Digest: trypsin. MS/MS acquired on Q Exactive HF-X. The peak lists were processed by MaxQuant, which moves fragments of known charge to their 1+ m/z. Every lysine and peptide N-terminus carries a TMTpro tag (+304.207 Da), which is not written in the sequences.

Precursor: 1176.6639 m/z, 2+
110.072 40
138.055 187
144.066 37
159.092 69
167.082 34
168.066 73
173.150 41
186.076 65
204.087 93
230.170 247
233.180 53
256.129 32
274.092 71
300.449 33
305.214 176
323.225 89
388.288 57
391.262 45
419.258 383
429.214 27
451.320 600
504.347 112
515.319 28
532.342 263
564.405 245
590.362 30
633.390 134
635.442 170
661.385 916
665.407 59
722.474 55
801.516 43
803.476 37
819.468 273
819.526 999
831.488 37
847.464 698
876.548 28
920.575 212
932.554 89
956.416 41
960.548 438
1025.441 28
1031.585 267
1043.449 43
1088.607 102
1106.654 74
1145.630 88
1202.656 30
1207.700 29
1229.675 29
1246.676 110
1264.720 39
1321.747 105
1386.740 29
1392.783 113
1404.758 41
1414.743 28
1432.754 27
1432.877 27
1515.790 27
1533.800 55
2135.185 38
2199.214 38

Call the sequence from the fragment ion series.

Precursor m/z = 1176.6639, charge = 2+, neutral mass = 2351.313 Da.

y ions: C-terminus first, starting mass water plus a proton (19.018):
y1 451.320: +432.302 = K(+304.21)
y2 564.405: +113.085 = L/I
y3 635.442: +71.037 = A
y4 722.474: +87.032 = S
y5 819.526: +97.052 = P
y6 920.575: +101.049 = T
y7 1106.654: +186.079 = W
y8 1207.700: +101.046 = T
y9 1264.720: +57.020 = G
y10 1321.747: +57.027 = G
y11 1392.783: +71.036 = A
Delta mass, final y ion to intact peptide (MH+): 959.54 = an unread stretch

Series: b; read from: N-terminus; start: a proton (1.007):
b1 419.258: +418.251 = N with the terminal +304.21
b2 532.342: +113.084 = L/I
b3 661.385: +129.043 = E
b4 847.464: +186.079 = W
b5 960.548: +113.084 = L/I
b6 1031.585: +71.037 = A
b7 1088.607: +57.022 = G
b8 1145.630: +57.023 = G
b9 1246.676: +101.046 = T
b10 1432.754: +186.078 = W
b11 1533.800: +101.046 = T

Answer: the peptide is NLEWIAGGTWTPSALK, with calculated mass 2351.313 Da. Caveat: nothing in these steps tells L from I.

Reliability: very strong, 99%
Ions assigned:
451.320  y1 +K
564.405  y2 +L
635.442  y3 +A
722.474  y4 +S
819.526  y5 +P
920.575  y6 +T
1106.654  y7 +W
1207.700  y8 +T
1264.720  y9 +G
1321.747  y10 +G
1392.783  y11 +A
419.258  b1 +N
532.342  b2 +L
661.385  b3 +E
847.464  b4 +W
960.548  b5 +I
1031.585  b6 +A
1088.607  b7 +G
1145.630  b8 +G
1246.676  b9 +T
1432.754  b10 +W
1533.800  b11 +T
801.516  y5-H2O
515.319  b2-NH3
1414.743  b10-H2O
1515.790  b11-H2O
391.262  a1
504.347  a2
633.390  a3
819.468  a4
932.554  a5
1404.758  a10
256.129  int. PSA
429.214  int. LEW
159.092  Imm-W
305.214  tag ion